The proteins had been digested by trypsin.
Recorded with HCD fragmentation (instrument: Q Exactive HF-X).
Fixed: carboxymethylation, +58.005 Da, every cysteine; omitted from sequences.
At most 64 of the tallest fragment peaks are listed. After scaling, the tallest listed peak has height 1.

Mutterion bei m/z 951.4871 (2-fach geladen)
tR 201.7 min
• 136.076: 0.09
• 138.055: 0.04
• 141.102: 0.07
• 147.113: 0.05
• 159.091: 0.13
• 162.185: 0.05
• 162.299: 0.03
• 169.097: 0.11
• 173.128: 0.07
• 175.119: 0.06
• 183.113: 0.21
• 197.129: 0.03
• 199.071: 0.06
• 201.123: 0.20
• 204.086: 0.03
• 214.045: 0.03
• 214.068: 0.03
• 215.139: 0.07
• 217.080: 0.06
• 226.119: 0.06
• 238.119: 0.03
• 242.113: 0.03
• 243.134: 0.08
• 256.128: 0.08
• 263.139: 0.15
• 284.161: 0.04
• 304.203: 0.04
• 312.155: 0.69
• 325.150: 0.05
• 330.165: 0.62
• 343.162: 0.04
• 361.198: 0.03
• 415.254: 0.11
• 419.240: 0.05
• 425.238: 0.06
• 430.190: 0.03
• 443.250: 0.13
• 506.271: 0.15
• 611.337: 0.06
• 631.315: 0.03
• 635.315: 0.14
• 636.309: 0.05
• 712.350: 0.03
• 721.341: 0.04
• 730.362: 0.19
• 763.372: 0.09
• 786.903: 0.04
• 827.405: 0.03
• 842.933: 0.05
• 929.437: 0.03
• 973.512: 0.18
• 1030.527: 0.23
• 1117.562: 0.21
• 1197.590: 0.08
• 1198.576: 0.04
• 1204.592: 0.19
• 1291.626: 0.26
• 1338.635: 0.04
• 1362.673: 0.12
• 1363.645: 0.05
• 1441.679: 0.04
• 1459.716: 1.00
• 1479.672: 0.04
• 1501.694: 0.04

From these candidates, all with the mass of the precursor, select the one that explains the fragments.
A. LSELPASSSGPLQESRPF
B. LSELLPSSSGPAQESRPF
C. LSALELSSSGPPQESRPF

LSELPASSSGPLQESRPF, listed as A. b and y ion matches: 18 for A, 11 for B and 6 for C.

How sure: confident
Peak annotations:
141.102: int PA-28
169.097: int PA
173.128: a2
183.113: b2-18
199.071: int SE-18
201.123: b2
215.139: int EL-28
217.080: int SE
238.119: int PAS-18
242.113: int SGP
243.134: int EL
256.128: int PAS
263.139: y2
312.155: b3-18
330.165: b3
343.162: int PASS
415.254: a4
419.240: y3
425.238: b4-18
430.190: int PASSS
443.250: b4
506.271: y4
611.337: b6
635.315: y5
730.362: y14^2
763.372: y6
786.903: y15^2
973.512: y8
1030.527: y9
1117.562: y10
1204.592: y11
1291.626: y12
1362.673: y13
1459.716: y14